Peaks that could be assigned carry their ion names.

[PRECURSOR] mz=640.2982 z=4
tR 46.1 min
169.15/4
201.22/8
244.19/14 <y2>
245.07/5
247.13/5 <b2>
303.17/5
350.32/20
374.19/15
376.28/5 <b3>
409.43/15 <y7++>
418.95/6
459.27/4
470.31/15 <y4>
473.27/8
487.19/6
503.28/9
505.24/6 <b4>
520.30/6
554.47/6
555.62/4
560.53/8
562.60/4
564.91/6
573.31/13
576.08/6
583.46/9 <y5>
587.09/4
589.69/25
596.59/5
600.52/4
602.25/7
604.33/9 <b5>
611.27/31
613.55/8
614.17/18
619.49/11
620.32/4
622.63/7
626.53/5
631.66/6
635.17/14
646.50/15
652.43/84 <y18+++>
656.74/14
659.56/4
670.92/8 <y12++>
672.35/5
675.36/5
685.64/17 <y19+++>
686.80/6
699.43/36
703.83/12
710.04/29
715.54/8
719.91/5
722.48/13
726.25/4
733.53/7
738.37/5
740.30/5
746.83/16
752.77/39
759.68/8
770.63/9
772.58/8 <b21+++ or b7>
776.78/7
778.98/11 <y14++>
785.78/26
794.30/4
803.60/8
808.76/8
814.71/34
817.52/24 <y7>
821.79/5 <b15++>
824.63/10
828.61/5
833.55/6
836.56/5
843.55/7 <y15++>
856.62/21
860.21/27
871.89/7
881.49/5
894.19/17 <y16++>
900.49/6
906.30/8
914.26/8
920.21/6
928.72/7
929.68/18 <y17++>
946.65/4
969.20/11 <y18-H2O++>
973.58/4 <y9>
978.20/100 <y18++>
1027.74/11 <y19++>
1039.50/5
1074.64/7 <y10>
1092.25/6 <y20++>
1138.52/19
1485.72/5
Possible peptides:
1) MN(+0.98)EEVPATESEHETGVPHLPEPK, 0.98
Modified residues: deamidation on N2 | Formula: C109H168N28O41S | Calculated monoisotopic mass: 2557.1642 Da | Mass error: -0.2 ppm | Explained intensity: 35% | Source protein: T-kininogen 1-like (LOC110088341, A0A6J0V005) | Order not shown by the fragments: M1-N2, S10-E11, H12-E13, P17-H18, P20-E21, P22-K23

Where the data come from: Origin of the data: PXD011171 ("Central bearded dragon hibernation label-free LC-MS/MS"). Taxon: Pogona vitticeps. Proteins were cut into peptides with trypsin. Mass spectrometer: Orbitrap Fusion Lumos. MS2 resolution: low (0.5 m/z tolerance).